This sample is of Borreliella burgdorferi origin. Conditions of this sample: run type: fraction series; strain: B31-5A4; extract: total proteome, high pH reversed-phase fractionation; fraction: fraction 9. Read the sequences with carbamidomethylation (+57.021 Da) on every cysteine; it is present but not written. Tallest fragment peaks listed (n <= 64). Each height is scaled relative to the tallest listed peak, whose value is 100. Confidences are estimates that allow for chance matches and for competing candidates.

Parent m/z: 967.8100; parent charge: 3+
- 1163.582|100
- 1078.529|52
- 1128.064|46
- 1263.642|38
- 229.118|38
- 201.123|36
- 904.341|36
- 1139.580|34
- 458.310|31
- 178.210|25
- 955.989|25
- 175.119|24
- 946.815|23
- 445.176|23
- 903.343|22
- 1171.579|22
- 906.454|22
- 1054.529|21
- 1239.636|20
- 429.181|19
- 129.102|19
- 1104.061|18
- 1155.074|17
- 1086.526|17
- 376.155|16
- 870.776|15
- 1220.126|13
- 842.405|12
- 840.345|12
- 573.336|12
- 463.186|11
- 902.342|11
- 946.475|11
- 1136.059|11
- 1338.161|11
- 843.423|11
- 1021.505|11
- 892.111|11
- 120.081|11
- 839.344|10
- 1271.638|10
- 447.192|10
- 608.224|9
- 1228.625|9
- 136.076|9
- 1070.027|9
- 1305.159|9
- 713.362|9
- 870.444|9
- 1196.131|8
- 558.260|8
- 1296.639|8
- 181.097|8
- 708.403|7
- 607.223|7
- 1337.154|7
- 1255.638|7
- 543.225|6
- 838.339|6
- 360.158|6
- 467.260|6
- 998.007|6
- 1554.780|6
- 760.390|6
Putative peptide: DLM[+15.9949]SIAVNMVKEEMYSTVRDDALVR 99%
Modifications: oxidation on M3; Chemical formula: C122H205N33O42S3; Backbone bonds with an ion: 14 of 24; Residues whose order the peaks leave open: D1-L2, M14-D20, A22-V24
Peak labels:
136.076  immonium Y
175.119  y1
201.123  a2
229.118  b2
376.155  b3
445.176  b4-H2O
458.310  y4
463.186  b4
558.260  b5-H2O
573.336  y5
713.362  y12 2+
842.405  y14 2+
906.454  y15 2+
946.475  precursor-CH4SO 3+
946.815  precursor-CH4SO 3+ 13C
955.989  y16 2+
1021.505  y17 2+
1078.529  y18 2+
1128.064  y19 2+
1155.074  y20-NH3 2+
1163.582  y20 2+
1220.126  y21 2+
1263.642  y22 2+
1305.159  y23-CH4SO 2+
1337.154  y23 2+